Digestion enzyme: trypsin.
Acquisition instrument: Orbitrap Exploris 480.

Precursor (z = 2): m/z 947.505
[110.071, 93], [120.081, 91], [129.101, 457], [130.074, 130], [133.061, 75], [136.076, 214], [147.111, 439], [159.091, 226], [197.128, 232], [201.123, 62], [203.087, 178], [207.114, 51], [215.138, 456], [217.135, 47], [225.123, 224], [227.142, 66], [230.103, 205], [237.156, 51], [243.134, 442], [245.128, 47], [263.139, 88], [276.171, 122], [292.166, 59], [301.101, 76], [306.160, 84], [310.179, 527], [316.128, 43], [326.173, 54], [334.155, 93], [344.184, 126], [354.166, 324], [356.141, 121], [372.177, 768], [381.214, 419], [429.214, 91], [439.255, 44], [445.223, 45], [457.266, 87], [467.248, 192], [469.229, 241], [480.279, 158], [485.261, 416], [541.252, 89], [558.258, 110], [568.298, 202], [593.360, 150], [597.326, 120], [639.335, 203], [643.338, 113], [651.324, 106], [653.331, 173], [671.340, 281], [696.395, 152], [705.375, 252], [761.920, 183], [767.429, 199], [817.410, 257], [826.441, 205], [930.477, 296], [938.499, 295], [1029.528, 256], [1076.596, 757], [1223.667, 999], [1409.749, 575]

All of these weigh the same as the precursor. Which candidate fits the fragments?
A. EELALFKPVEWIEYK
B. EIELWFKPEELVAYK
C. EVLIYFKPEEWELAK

Option B, EIELWFKPEELVAYK. Matched b and y ion counts: 4 for A, 16 for B and 1 for C.

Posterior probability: 99%
What each peak is: y1 at 147.111; y2 at 310.179; y3 at 381.214; y4 at 480.279; y5 at 593.360; y9 at 1076.596; y10 at 1223.667; y11 at 1409.749; y11(2+) at 705.375; y12(2+) at 761.920; y13(2+) at 826.441; b2 at 243.134; b3 at 372.177; b4 at 485.261; b5 at 671.340; b10(2+) at 651.324; y1-18 at 129.101; y2-18 at 292.166; b2-18 at 225.123; b3-18 at 354.166; b4-18 at 467.248; b5-18 at 653.331; a2 at 215.138; a3 at 344.184; a4 at 457.266; parent-18(2+) at 938.499; int(FK) at 276.171; int(WF-28) at 306.160; int(WF) at 334.155; int(ELW) at 429.214; int(PEEL) at 469.229; int(PEELV) at 568.298; int(PEELVA) at 639.335; F immonium at 120.081; Y immonium at 136.076; W immonium at 159.091